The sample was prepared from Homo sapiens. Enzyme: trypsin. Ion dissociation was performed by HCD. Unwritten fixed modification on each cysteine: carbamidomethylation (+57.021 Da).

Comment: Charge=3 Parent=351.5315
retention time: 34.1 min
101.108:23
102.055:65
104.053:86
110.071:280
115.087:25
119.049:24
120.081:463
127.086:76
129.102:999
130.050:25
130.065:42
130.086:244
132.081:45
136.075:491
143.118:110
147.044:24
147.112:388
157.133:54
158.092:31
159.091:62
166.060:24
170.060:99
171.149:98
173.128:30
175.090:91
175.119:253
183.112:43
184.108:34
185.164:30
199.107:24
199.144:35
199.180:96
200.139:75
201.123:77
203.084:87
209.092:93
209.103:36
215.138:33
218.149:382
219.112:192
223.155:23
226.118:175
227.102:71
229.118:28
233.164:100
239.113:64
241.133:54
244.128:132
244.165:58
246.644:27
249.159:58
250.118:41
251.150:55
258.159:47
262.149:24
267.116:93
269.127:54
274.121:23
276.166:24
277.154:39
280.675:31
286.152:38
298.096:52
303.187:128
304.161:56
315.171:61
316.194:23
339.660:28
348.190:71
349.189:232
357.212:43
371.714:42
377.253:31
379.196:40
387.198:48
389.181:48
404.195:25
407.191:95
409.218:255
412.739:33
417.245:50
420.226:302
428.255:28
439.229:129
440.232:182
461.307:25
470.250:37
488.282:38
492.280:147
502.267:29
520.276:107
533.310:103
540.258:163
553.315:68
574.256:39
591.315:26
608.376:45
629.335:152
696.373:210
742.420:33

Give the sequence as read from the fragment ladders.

A precursor at m/z 351.5315 with charge 3+ means a neutral mass of 1051.573 Da.

y series | from C-terminus | start H2O + H+ (19.018):
y1 147.112: +128.094 = K
y2 218.149: +71.037 = A
y3 349.189: +131.040 = M
y4 420.226: +71.037 = A
y5 533.310: +113.084 = L/I
y6 696.373: +163.063 = Y
Gap between the last y ion and the whole peptide (MH+): 356.21 = an unread stretch

b series, reading in from the N-terminus, initial value a proton (1.007):
b2 229.118: +228.111 = perhaps D + L/I, or E + V, or M + P (order unknown)
b3 357.212: +128.094 = K
b4 520.276: +163.064 = Y

That gives [228.111]KYLAMAK; these steps do not settle the rest. Mass does not tell L from I, so L stands for either.

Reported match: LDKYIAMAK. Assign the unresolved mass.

- LD: calculated 228.111, observed 228.111
Its calculated mass is 1051.574 Da, and the precursor gives 1051.573.

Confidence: 99%
Fragment annotation: imm(K) = 101.108 | imm(M) = 104.053 | y1-H2O = 129.102 | y1-NH3 = 130.086 | imm(Y) = 136.075 | y1 = 147.112 | y2-H2O = 200.139 | a2 = 201.123 | y2 = 218.149 | b2 = 229.118 | int(AMA) = 274.121 | int(YIA) = 348.190 | y3 = 349.189 | b3 = 357.212 | int(DKY) = 407.191 | b7-H2O++ = 409.218 | y7++ = 412.739 | y4 = 420.226 | y8++ = 470.250 | a4 = 492.280 | b4-H2O = 502.267 | b4 = 520.276 | y5 = 533.310 | y6 = 696.373